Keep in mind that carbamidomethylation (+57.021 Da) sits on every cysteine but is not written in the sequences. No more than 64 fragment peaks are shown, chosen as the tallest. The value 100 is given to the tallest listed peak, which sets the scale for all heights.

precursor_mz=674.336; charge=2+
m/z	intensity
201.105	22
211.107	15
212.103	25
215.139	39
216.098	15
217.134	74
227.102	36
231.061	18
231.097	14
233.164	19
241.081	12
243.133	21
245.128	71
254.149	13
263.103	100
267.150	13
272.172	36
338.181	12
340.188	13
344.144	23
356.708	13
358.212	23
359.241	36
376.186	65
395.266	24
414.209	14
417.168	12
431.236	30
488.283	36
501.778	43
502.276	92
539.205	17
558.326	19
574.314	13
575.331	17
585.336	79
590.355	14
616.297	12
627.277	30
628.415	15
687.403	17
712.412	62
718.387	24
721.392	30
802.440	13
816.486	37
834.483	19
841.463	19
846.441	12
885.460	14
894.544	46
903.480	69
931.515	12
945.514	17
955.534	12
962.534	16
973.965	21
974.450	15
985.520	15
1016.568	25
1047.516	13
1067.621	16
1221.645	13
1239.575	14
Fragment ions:
272.172  y2
816.486  y6
931.515  y7
501.778  y8²⁺
417.168  b4
985.520  y8-NH3
Best candidate: DTEADLQFRPR
Estimated probability: 90%
Formula: C57H90N18O20
Backbone bonds with an ion: 4 of 10
From protein: 26S proteasome non-ATPase regulatory subunit 3 (PSMD3, O43242)
Taxon: Homo sapiens
Measured neutral mass: 1346.657 Da

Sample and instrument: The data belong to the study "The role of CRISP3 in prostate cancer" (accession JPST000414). The sample was prepared from Homo sapiens. Experimental condition: strain: PC3; material: cells; time: 4 hours; extract: whole cell protein. Digest: trypsin. The instrument in this experiment was Q Exactive Plus.